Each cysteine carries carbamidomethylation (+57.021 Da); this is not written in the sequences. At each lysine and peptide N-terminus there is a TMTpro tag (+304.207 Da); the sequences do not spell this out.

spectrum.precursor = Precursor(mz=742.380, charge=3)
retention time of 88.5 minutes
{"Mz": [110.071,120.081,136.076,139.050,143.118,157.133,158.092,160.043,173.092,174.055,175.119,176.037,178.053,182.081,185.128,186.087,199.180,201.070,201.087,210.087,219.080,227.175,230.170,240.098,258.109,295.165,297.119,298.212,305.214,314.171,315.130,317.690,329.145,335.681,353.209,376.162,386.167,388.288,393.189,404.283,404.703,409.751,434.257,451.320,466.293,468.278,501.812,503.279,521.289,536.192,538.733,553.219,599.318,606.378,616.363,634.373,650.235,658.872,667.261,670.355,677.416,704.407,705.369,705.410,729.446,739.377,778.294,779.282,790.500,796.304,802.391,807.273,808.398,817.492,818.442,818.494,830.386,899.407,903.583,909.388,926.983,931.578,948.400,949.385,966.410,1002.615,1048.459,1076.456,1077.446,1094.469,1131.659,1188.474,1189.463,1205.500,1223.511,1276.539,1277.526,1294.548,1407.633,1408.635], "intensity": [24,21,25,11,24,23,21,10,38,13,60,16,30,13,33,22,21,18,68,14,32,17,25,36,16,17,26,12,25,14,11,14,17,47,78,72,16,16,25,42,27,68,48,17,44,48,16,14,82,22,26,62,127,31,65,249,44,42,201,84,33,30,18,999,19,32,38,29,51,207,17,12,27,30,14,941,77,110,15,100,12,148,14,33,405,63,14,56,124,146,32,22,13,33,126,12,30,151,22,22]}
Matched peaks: 175.12 y1 +R, 393.19 y2 +W[+31.9898], 553.22 y3 +C, 667.26 y4 +N, 796.30 y5 +E, 909.39 y6 +L, 966.41 y7 +G, 1094.47 y8 +Q, 1223.51 y9 +E, 1294.55 y10 +A, 1407.63 y11 +I, 434.26 b1 +E, 521.29 b2 +S, 634.37 b3 +L, 705.41 b4 +A, 818.49 b5 +L, 931.58 b6 +I, 1002.62 b7 +A, 1131.66 b8 +E, 158.09 y1-NH3, 376.16 y2-NH3, 536.19 y3-NH3, 650.24 y4-NH3, 778.29 y5-H2O, 779.28 y5-NH3, 948.40 y7-H2O, 949.39 y7-NH3, 1076.46 y8-H2O, 1077.45 y8-NH3, 538.73 y8-H2O++, 1205.50 y9-H2O, 1276.54 y10-H2O, 1277.53 y10-NH3, 503.28 b2-H2O, 616.36 b3-H2O, 606.38 a3, 677.42 a4, 790.50 a5, 903.58 a6, 157.13 internal-LA-CO, 173.09 internal-AE-CO, 185.13 internal-LA, 186.09 internal-QG, 199.18 internal-LI-CO, 201.09 internal-AE, 227.18 internal-LI, 240.10 internal-EQ-H2O, 258.11 internal-EQ, 297.12 internal-EQG-H2O, 298.21 internal-LAL, 314.17 internal-IAE, 315.13 internal-EQG, 329.15 internal-AEQ, 386.17 internal-AEQG, 305.21 cleaved tag, 1408.64 y11 iso1
Proposed peptides:
1. ESLALIAEQGLENCW[+31.9898]R, 0.90
Matched intensity: 79%; Backbone bonds with an ion: 15 of 15; From protein: Alanine--glyoxylate aminotransferase (Agxt, O35423); Observed mass: 2224.118 Da; Stretches of unproven order: none

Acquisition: The study's record names Acyrthosiphon pisum and Mus musculus. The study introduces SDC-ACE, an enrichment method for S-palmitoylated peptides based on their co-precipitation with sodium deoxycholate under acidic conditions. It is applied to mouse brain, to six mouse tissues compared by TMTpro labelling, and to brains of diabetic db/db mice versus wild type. Recorded for this sample: material: tissue membrane protein fraction (pooled TMT mix of six tissues); tmt channels: kidney, heart, brain, liver, brown adipose tissue, white adipose tissue (2 replicates each), tissue mixture; extract: SDC-ACE enriched de-palmitoylated peptides; method: TMTpro labelling, high pH RP fractionation, Orbitrap Exploris 480, HCD; fraction: high pH fraction 05. The proteins had been digested by trypsin. Peptides were fragmented with HCD.